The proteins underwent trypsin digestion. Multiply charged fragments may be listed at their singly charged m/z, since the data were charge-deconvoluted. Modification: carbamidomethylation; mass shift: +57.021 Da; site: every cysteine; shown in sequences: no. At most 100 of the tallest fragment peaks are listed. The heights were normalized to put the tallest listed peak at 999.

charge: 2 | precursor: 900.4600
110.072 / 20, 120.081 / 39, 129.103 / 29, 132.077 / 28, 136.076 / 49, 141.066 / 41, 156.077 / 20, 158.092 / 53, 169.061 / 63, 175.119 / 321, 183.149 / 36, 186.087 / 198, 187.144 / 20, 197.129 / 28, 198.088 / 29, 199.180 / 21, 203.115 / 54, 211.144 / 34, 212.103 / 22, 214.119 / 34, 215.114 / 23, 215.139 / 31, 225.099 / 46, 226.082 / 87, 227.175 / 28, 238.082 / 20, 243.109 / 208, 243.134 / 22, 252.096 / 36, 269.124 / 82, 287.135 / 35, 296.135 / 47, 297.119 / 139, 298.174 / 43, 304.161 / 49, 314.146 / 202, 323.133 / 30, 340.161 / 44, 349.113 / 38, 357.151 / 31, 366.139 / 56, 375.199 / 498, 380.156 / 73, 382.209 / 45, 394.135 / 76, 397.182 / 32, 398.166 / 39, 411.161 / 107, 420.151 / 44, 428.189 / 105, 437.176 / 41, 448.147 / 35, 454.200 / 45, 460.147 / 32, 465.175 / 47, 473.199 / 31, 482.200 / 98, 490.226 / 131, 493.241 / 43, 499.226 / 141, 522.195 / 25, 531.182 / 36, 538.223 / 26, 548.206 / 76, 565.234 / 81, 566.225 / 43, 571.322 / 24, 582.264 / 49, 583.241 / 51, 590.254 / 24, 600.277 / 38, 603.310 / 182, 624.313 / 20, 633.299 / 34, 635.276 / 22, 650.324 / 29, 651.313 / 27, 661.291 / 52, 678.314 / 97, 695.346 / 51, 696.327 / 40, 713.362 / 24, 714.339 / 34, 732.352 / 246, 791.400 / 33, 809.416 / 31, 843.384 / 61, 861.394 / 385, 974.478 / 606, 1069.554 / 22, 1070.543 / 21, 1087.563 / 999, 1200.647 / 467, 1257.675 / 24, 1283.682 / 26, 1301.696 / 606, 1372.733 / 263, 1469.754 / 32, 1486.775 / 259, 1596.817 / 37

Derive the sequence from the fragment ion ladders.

The precursor sits at m/z 900.4600 with charge 2+, so the neutral mass is 1798.905 Da.

Beginning at water plus a proton (19.018), read the y ions from the C-terminus:
y1 175.119: +156.101 = R
y2 304.161: +129.042 = E
y3 375.199: +71.038 = A
y4 490.226: +115.027 = D
y5 603.310: +113.084 = L/I
y6 732.352: +129.042 = E
y7 861.394: +129.042 = E
y8 974.478: +113.084 = L/I
y9 1087.563: +113.085 = L/I
y10 1200.647: +113.084 = L/I
y11 1301.696: +101.049 = T
y12 1372.733: +71.037 = A
y13 1486.775: +114.042 = N
From the final y ion to the full peptide (MH+): 313.14 = a gap (residues unknown)

b ladder from the N-terminus, baseline proton = 1.007:
b2 186.087: +185.080 = tentatively A + N, or G + Q, order unknown
b3 314.146: +128.059 = Q
b4 428.189: +114.043 = N
b5 499.226: +71.037 = A
b6 600.277: +101.051 = T
b7 713.362: +113.085 = L/I

Partial sequence: (185.080 Da)QNATLLLEELDAER. L stands for leucine or isoleucine, which have the same mass.

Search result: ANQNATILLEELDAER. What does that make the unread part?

185.080: AN, 185.080 by calculation
The whole peptide comes to 1798.906 Da, against 1798.905 measured.

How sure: 0.99
Peak assignments: 1087.563: y9, 974.478: y8, 1301.696: y11, 375.199: y3, 1200.647: y10, 861.394: y7, 175.119: y1, 1372.733: y12, 1486.775: y13, 732.352: y6, 243.109: internal NQ, 314.146: b3, 186.087: b2, 603.310: y5, 499.226: b5, 297.119: b3-NH3, 490.226: y4, 411.161: b4-NH3, 428.189: b4, 482.200: b5-NH3, 169.061: b2-NH3, 843.384: y7-H2O, 158.092: a2, 695.346: b7-H2O, 583.241: b6-NH3, 304.161: y2, 582.264: b6-H2O, 296.135: b3-H2O, 696.327: b7-NH3, 600.277: b6, 1596.817: y14-H2O, 287.135: y2-NH3, 714.339: y6-H2O, 1469.754: y13-NH3, 215.139: internal TI, 473.199: y4-NH3, 809.416: b8-NH3, 357.151: internal NQN, 197.129: internal TI-H2O, 227.175: internal IL, 1283.682: y11-H2O, 713.362: b7, 215.114: internal NQ-CO, 243.134: internal LE, 1069.554: y9-H2O, 199.180: internal IL-CO, 1070.543: y9-NH3, 187.144: internal TI-CO